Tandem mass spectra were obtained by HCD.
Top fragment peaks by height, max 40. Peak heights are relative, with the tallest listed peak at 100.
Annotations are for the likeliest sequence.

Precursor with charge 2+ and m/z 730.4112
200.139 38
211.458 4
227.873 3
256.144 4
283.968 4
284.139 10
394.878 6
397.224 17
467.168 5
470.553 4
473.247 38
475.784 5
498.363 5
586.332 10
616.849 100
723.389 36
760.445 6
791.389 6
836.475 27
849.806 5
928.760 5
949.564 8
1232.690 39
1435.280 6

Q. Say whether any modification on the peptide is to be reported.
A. No.

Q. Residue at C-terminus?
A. R, that is, arginine.

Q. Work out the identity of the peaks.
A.
473.25,y5
586.33,y6
723.39,y7
836.48,y8
949.56,y9
1232.69,y11
616.85,y11++
200.14,a2
256.14,PW-CO internal
284.14,PW internal
397.22,IPW internal

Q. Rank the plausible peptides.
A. NIPWLLHLPGSGR [almost certain, 99%]

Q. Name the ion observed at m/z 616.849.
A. Peak m/z 616.849 -> y11++: the last 11 residues (PWLLHLPGSGR), charge 2+.

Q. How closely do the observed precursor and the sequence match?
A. Compared with the calculated m/z (730.4121), the error amounts to -1.2 ppm.